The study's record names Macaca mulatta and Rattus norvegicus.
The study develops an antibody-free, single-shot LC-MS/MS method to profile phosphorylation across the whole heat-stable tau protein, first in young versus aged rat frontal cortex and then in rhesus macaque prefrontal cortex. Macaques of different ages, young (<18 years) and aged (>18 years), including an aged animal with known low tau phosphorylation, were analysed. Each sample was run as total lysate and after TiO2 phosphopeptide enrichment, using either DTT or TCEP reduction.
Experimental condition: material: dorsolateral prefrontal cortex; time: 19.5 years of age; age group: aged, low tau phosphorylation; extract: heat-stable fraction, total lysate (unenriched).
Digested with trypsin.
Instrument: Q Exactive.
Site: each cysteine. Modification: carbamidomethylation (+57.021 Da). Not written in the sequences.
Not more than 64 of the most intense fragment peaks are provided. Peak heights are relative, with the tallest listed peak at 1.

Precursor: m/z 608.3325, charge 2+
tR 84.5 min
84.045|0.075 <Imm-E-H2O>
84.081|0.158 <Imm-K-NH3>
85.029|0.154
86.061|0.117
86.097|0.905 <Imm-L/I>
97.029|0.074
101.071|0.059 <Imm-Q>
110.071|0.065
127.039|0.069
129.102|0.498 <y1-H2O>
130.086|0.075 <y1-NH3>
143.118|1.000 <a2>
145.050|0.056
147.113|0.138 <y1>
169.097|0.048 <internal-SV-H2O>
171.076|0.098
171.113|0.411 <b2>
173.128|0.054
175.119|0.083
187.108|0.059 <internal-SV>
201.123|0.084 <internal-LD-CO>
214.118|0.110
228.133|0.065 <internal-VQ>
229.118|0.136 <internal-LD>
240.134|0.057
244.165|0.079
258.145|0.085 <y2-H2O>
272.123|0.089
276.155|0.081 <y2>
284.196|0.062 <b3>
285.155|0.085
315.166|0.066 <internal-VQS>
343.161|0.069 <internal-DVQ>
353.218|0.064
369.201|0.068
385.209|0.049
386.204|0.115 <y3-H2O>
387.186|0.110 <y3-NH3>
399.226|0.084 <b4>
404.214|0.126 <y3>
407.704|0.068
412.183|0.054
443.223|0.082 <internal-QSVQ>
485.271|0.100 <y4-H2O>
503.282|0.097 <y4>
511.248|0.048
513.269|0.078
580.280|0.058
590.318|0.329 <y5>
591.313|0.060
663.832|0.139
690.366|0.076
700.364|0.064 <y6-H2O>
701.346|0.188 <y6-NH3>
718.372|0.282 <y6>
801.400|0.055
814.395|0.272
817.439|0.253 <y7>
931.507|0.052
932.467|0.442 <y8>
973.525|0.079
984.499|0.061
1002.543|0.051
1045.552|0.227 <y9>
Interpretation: GILDVQSVQEK, probability 0.99
Precursor error: -0.2 ppm
Share of listed intensity explained: 72%
Cleavages seen: 9 of 10
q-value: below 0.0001
Measured neutral mass: 1214.650 Da
Order not fixed by the main ion series: G1-I2